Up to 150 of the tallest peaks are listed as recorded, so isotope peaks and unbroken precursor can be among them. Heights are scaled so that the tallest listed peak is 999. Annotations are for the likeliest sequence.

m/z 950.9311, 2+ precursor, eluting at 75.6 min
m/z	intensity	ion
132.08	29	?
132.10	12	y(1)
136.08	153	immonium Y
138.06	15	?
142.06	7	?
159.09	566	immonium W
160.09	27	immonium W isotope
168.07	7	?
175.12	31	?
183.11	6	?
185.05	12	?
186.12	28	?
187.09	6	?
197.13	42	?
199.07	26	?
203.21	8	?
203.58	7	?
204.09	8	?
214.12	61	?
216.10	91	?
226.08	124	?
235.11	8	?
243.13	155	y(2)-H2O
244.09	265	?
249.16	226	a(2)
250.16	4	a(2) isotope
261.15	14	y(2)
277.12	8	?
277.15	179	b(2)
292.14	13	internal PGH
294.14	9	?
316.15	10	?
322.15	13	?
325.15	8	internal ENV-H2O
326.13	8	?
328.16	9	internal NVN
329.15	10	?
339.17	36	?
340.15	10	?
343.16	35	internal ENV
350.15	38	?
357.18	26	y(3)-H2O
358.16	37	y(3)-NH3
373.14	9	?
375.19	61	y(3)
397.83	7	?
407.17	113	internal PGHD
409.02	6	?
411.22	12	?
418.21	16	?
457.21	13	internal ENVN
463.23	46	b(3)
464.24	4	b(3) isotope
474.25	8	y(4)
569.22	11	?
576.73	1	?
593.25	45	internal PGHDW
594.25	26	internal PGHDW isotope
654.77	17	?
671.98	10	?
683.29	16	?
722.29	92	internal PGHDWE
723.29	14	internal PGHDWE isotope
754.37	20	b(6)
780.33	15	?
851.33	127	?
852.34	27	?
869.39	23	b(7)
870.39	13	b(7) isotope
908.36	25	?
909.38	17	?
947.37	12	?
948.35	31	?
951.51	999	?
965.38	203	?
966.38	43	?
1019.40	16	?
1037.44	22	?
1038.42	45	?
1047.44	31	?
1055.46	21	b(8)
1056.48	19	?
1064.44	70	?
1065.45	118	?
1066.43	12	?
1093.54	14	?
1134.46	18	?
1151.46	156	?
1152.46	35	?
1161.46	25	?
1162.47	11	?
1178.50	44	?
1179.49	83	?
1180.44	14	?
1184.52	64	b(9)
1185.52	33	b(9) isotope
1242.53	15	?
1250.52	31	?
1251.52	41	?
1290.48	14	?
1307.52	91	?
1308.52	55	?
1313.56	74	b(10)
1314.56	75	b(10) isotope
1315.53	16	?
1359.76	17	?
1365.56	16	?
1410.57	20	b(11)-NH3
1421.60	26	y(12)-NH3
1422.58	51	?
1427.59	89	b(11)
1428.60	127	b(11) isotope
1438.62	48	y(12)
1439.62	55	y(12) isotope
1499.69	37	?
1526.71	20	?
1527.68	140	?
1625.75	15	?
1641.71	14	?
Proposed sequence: LYWPGHDWEENVNEL [99%]
Modifications: none | Formula: C88H117N21O27 | Calculated mass: 1899.8428 Da | Error: +2.6 ppm | Backbone bonds with an ion: 11 of 14 | Source protein: WSC domain-containing protein (SMACR_04850, A0A8S8ZXU5) | Cleavage: one end was not made by the enzyme | Order not fixed by the main ion series: L1-Y2, P4-H6

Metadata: Sample: Sordaria macrospora. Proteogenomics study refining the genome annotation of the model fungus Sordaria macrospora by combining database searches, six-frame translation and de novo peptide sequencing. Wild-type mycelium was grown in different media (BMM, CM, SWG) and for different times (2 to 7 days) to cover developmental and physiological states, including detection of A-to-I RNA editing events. The sample: strain: R19027 (wild type); genotype: wild type; genome: PRJNA391581; material: mycelium; time: 7 days; medium: BMM liquid medium; method: trypsin digestion, pH 8. Proteolysis: trypsin.